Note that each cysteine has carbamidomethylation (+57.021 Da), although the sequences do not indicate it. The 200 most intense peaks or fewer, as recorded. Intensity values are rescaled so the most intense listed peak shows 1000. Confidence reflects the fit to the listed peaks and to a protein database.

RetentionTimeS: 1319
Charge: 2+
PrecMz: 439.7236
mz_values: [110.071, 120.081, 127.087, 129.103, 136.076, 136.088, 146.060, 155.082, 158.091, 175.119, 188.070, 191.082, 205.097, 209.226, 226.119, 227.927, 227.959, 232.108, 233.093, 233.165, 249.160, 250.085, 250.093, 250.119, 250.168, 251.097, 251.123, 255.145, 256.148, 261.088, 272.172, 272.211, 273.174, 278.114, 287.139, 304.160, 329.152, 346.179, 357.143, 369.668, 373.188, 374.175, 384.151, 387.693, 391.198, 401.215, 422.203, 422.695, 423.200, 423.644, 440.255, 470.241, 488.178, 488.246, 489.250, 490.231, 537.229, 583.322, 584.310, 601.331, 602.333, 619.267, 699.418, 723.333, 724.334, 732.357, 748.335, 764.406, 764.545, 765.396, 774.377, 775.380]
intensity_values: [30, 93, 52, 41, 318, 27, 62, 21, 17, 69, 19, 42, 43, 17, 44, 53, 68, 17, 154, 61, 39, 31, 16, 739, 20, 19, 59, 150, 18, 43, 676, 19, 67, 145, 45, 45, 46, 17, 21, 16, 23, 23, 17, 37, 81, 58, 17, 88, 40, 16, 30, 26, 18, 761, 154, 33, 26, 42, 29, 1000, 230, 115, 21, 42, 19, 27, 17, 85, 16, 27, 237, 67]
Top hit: NYLSQ(deam)PR
Probability: 99%
Runners-up: none found
Explained intensity: 69%
Cleavages seen: 5 of 6
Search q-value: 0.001
Order taken from the database: N1-Y2
Peak assignments: y5 = 601.331 | y4 = 488.246 | a2 = 250.119 | y2 = 272.172 | immonium Y = 136.076 | y5 13C = 602.333 | y4 13C = 489.250 | y2-NH3 = 255.145 | b2 = 278.114 | b3 = 391.198 | y1 = 175.119 | y2 13C = 273.174 | a2 13C = 251.123 | y3 = 401.215 | b2-NH3 = 261.088 | y5-H2O = 583.322 | y5-NH3 = 584.310 | y4-H2O = 470.241 | b3-H2O = 373.188 | b3-NH3 = 374.175 | y2-NH3 13C = 256.148 | y1-NH3 = 158.091

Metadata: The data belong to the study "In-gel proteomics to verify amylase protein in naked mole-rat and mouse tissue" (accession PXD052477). Organisms in this study: Mus musculus and Heterocephalus glaber. Digest: trypsin. Fragment spectra were generated by HCD and measured on Orbitrap Exploris 480.